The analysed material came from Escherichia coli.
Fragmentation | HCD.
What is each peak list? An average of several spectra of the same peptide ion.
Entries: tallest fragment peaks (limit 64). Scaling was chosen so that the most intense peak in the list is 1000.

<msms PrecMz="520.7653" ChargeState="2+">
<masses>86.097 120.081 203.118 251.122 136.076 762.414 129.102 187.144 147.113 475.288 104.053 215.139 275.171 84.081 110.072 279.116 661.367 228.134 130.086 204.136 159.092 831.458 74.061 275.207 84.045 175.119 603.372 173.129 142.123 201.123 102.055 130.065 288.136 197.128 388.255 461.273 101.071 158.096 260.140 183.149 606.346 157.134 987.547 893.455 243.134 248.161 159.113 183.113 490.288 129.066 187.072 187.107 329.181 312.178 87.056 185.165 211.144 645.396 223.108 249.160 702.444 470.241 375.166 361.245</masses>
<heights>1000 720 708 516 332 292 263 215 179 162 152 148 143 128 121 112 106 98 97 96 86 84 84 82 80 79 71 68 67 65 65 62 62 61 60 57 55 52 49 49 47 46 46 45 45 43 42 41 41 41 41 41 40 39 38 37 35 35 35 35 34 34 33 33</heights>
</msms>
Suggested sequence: FMTWSLAGK
Confidence: very strong
Modifications: none
Elemental formula: C49H73N11O12S
Bonds covered: 8 of 8
Protein match: Methionine synthase (metH, P13009)
Position in protein: 951-959
Species: Escherichia coli
Order not shown by the fragments: none
Peak labels: 74.061 (T immonium) | 84.081 (K-NH3 immonium) | 86.097 (L/I immonium) | 101.071 (int AG-CO) | 104.053 (M immonium) | 120.081 (F immonium) | 129.066 (int AG) | 129.102 (y1-H2O) | 130.086 (y1-NH3) | 147.113 (y1) | 159.092 (W immonium) | 173.129 (int SL-CO) | 183.113 (int SL-H2O) | 187.107 (y2-NH3) | 201.123 (int SL) | 204.136 (y2) | 251.122 (a2) | 260.140 (int TW-CO) | 275.171 (y3) | 279.116 (b2) | 288.136 (int TW) | 329.181 (int SLAG) | 375.166 (int TWS) | 388.255 (y4) | 475.288 (y5) | 661.367 (y6) | 762.414 (y7) | 893.455 (y8)